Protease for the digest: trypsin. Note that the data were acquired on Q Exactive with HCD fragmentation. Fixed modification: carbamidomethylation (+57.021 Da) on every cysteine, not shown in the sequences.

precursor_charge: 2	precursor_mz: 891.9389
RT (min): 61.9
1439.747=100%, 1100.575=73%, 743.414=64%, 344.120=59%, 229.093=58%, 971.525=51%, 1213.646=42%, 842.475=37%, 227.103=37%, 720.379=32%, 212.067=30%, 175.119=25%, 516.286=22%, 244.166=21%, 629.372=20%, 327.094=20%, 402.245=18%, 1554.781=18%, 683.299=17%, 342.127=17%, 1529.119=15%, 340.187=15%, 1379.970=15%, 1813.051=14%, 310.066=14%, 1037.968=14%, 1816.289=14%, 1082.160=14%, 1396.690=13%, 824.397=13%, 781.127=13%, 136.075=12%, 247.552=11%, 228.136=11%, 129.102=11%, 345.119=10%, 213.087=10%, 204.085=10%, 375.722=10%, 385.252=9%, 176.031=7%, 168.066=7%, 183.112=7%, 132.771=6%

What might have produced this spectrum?
NNDPELEEVNLNNIR (0.99)

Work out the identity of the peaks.
1439.747 y12
1100.575 y9
743.414 y6
344.120 b3
229.093 b2
971.525 y8
1213.646 y10
842.475 y7
227.103 internal PE
720.379 y12^2+
212.067 b2-NH3
175.119 y1
516.286 y4
629.372 y5
327.094 b3-NH3
402.245 y3
1554.781 y13
683.299 b6
342.127 internal DPE
340.187 internal PEL
228.136 internal NL
213.087 internal DP

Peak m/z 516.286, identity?
m/z 516.286 corresponds to y4, i.e. the last 4 residues (NNIR), charge 1+.